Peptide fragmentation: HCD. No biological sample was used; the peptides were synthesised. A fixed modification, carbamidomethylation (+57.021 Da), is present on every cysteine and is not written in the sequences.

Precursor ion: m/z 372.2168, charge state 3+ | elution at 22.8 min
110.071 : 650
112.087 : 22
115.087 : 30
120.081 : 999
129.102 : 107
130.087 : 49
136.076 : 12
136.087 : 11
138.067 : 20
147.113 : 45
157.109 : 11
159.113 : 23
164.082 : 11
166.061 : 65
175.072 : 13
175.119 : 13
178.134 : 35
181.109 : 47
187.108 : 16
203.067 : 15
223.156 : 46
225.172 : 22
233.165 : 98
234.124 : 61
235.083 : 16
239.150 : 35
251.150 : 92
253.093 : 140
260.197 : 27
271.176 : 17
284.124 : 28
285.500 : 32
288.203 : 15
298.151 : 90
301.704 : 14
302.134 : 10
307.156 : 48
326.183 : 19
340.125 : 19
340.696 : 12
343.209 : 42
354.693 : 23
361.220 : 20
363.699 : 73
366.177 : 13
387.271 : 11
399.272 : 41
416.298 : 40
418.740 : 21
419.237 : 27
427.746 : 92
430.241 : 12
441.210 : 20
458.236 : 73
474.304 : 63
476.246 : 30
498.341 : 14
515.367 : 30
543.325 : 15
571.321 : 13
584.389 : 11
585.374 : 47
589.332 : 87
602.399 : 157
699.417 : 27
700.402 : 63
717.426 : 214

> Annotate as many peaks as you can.
* 147.113 = y1 +K
* 260.197 = y2 +I
* 416.298 = y3 +R
* 515.367 = y4 +V
* 602.399 = y5 +S
* 301.704 = y5++
* 717.426 = y6 +D
* 427.746 = y7++ +H
* 285.500 = y7+++
* 129.102 = y1-H2O
* 130.087 = y1-NH3
* 399.272 = y3-NH3
* 498.341 = y4-NH3
* 584.389 = y5-H2O
* 585.374 = y5-NH3
* 699.417 = y6-H2O
* 700.402 = y6-NH3
* 418.740 = y7-H2O++
* 419.237 = y7-NH3++
* 233.165 = a2
* 159.113 = int(SV-CO)
* 175.072 = int(DS-CO)
* 187.108 = int(SV)
* 203.067 = int(DS)
* 223.156 = int(LH-CO)
* 251.150 = int(LH)
* 253.093 = int(HD)
* 284.124 = int(DSV-H2O)
* 302.134 = int(DSV)
* 340.125 = int(HDS)
* 343.209 = int(SVR)
* 366.177 = int(LHD)
* 458.236 = int(DSVR)
* 110.071 = immonium H
* 112.087 = immonium R-NH3
* 120.081 = immonium F

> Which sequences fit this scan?
FLHDSVRIK, probability 0.99